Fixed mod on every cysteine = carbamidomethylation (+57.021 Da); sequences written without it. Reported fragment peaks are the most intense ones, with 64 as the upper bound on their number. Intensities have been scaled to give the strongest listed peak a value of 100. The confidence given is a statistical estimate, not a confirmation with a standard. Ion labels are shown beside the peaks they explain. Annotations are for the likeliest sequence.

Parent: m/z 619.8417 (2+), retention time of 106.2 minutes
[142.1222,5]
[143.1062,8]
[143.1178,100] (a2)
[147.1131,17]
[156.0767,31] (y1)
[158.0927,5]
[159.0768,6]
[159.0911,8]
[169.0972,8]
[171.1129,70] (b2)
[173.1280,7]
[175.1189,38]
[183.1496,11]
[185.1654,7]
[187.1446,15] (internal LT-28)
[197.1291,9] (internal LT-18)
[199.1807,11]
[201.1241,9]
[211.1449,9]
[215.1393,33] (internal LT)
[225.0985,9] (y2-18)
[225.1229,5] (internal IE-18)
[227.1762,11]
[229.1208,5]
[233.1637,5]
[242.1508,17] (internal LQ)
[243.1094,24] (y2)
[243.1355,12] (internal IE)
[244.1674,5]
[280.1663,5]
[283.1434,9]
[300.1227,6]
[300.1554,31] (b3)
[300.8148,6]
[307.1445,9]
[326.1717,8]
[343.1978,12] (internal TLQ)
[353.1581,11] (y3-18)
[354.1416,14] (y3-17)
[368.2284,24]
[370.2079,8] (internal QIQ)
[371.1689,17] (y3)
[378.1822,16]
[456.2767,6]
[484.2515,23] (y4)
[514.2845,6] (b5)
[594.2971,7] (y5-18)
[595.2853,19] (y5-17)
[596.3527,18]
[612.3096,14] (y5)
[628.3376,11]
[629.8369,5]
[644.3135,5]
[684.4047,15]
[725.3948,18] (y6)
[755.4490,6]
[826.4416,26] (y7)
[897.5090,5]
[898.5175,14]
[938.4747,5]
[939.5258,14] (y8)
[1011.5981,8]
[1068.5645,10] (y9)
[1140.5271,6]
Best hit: GIELTLQIQSH
Chance of being right: 0.99
Lower-ranked matches: none
PTMs: none | Elemental formula: C54H91N15O18 | Error: +1.8 ppm | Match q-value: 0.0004 | Species: Rattus norvegicus | Cleavage: one end was not made by the enzyme

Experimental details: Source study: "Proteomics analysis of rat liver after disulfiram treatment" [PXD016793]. Biological source: Rattus norvegicus. The sample: strain: Sprague-Dawley; material: liver; treatment: none (standard diet alone); dose: 0 mg/kg body weight; medium: standard diet; time: 12 weeks. Digestion: trypsin. The measurements used Q Exactive as the mass spectrometer and HCD for fragmentation.